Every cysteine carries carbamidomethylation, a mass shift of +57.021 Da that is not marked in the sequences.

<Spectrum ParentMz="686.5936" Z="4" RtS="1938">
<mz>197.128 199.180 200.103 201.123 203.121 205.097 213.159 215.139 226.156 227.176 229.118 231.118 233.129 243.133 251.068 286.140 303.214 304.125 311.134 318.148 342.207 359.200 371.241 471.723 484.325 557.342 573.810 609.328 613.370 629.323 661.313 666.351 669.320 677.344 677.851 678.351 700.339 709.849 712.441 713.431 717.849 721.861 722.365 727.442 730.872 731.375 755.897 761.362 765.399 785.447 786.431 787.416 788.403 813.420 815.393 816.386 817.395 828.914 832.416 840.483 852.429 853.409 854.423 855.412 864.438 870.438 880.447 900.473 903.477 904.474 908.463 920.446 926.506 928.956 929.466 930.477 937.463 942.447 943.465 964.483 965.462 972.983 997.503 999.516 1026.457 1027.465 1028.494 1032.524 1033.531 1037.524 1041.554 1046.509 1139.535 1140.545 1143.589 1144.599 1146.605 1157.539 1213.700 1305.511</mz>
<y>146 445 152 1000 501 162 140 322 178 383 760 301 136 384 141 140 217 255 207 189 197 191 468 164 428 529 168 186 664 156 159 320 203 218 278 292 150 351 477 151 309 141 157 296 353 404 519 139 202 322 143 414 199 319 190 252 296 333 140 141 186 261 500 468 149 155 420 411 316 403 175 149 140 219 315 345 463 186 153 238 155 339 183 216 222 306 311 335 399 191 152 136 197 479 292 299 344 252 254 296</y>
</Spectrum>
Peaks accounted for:
- 371.241: y3
- 484.325: y4
- 613.370: y5
- 712.441: y6
- 840.483: y7
- 1213.700: y10
- 1305.511: b11
Likeliest peptide: GSWCANKQEEDPKPYLQVELPVR - 0.90
Modifications: only the fixed ones | Protein match: F5/8 type C domain-containing protein (pdam_00001591, A0A3M6U591) | Residues whose order the peaks leave open: G1-D11, P12-K13, P14-L16, P21-R23

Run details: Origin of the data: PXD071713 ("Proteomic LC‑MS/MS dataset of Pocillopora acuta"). Sample: Pocillopora acuta. Conditions of this sample: material: whole larvae (pool of 10); time: planula larva. The protease here was trypsin. Tandem mass spectra were obtained on Q Exactive HF by means of HCD fragmentation.